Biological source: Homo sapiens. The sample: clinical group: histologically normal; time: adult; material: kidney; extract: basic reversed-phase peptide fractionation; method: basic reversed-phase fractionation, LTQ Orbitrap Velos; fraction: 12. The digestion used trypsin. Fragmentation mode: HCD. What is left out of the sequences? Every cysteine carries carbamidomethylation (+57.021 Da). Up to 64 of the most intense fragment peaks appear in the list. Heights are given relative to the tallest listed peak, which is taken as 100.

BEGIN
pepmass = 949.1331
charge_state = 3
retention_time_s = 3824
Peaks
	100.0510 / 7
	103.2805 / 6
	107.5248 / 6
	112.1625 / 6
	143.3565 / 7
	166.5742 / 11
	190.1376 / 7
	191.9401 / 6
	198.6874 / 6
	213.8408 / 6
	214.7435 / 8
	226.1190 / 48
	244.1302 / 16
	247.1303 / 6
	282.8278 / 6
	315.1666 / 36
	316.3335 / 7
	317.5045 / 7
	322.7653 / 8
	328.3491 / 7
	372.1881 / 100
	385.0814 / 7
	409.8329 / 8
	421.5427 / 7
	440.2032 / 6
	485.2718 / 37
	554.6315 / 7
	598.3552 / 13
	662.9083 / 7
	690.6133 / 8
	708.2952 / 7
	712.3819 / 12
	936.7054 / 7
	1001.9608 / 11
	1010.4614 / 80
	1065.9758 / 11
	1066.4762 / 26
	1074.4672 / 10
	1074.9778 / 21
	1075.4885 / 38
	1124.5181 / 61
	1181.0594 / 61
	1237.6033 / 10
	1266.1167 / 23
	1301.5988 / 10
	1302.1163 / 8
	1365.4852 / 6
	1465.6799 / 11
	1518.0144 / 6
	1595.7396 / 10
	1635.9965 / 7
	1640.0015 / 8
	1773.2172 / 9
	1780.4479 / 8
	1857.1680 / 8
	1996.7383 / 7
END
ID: (+43.01)-TVAGIIVEPIQSEGGDNHASDDFFRK (90%)
PTMs: carbamylation on the N-terminus; Precursor error: +3.4 ppm; Bond coverage: 8 of 25; From protein: 4-aminobutyrate aminotransferase, mitochondrial (ABAT, P80404); Neutral mass: 2844.377 Da
Marked peaks:
- b2-H2O, 226.1190
- b2, 244.1302
- b3, 315.1666
- b4, 372.1881
- b5, 485.2718
- b6, 598.3552
- y5, 712.3819
- y18^2, 1010.4614
- y19-H2O^2, 1065.9758
- y19-NH3^2, 1066.4762
- y19^2, 1074.9778
- y19^2 isotope, 1075.4885
- y20^2, 1124.5181
- y21^2, 1181.0594
- y22^2, 1237.6033
- y23^2, 1266.1167